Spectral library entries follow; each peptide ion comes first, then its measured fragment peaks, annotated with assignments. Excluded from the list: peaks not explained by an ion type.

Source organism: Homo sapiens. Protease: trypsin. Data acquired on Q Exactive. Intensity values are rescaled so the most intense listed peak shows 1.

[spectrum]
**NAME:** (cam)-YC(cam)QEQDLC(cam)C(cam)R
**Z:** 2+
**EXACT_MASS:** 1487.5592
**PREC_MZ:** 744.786
Mass  int  annotation
175.119  0.090  y(1)+
193.097  1.000  a(1)+
258.108  0.037  internal QE
289.096  0.037  internal C(cam)Q
335.149  0.061  y(2)+
353.123  0.169  a(2)+
381.122  0.150  b(2)+
495.178  0.292  y(3)+
509.183  0.033  b(3)+
608.260  0.285  y(4)+
638.218  0.046  b(4)+
723.287  0.292  y(5)+
834.323  0.065  y(6)-NH3+
851.346  0.511  y(6)+
962.385  0.032  y(7)-H2O+
963.375  0.032  y(7)-NH3+
980.389  0.500  y(7)+
1091.431  0.485  y(8)-NH3+
1108.445  0.931  y(8)+
1251.454  0.050  y(9)-NH3+
1268.473  0.673  y(9)+
Match probability: 0.85